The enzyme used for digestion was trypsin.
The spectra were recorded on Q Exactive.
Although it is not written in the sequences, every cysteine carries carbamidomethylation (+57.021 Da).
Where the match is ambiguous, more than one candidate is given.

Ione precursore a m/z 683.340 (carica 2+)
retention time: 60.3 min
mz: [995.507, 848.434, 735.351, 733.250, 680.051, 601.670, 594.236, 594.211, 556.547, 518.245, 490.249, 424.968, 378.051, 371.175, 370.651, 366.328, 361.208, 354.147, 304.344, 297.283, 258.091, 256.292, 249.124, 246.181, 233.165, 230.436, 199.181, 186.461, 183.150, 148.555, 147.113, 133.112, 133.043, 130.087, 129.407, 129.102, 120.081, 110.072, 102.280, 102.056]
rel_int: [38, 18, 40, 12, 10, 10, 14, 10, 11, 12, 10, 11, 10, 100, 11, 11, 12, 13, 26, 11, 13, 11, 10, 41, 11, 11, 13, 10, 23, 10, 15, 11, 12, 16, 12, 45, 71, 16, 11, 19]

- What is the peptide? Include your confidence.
  #1 CPIFIGSTEDVK (very strong, 99%)

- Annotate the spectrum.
  y1 = 147.113, y2 = 246.181, y3 = 361.208, y4 = 490.249, y7 = 735.351, y8 = 848.434, y9 = 995.507, b2 = 258.091, b3 = 371.175, b4 = 518.245, y1-H2O = 129.102, y1-NH3 = 130.087, a1 = 133.043, imm(E) = 102.056, imm(F) = 120.081

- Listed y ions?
  y1, y2, y3, y4, y7, y8 and y9.